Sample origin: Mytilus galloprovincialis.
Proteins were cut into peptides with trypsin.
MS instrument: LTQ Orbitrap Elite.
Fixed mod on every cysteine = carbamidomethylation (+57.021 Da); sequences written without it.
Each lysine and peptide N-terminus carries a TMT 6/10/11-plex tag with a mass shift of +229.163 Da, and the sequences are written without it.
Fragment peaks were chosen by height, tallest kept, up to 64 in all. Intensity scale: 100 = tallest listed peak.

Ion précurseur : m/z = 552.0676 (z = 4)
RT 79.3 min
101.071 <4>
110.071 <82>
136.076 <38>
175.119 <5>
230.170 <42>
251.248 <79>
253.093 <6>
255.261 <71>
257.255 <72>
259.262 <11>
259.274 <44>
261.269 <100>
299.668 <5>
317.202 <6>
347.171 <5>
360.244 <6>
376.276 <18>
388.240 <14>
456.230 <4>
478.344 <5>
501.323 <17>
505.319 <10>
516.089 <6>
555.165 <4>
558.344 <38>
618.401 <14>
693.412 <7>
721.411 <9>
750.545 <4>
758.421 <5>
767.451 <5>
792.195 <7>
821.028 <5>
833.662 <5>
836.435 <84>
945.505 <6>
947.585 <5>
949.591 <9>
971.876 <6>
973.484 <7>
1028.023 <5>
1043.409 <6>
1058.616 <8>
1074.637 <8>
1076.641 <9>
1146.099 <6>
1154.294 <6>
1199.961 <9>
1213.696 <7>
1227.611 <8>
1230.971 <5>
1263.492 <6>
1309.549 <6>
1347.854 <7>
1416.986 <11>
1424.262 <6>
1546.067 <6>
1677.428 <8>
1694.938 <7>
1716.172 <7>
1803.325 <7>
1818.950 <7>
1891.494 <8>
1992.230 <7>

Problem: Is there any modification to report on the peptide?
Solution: None.

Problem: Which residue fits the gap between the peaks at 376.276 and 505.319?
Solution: For a gap of 129.043, the match is glutamate (E), with residue mass 129.043.

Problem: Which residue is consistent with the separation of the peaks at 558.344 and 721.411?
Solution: A difference of 163.067 is observed; it matches tyrosine (Y), residue mass 163.063.

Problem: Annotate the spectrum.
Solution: {"376.276": "y1", "505.319": "y2", "618.401": "y3", "317.202": "b1", "388.240": "b2", "501.323": "b3", "558.344": "b4", "721.411": "b5", "836.435": "b6", "973.484": "b7", "360.244": "a2", "693.412": "a5", "945.505": "a7", "101.071": "immonium Q", "110.071": "immonium H", "136.076": "immonium Y", "230.170": "cleaved tag"}

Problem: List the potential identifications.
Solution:
- SALGYDHQEKLEK (prob. 99%)

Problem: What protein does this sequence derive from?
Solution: Cortactin (MGAL_10B060792, A0A8B6BP95), residues 344 to 356.

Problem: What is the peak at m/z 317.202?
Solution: m/z 317.202 is due to b1, that is, the first residue (S), charge 1+.

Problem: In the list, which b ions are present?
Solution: b1, b2, b3, b4, b5, b6 and b7.

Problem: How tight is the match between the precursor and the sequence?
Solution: Compared with the calculated m/z (552.0675), the error amounts to +0.1 ppm.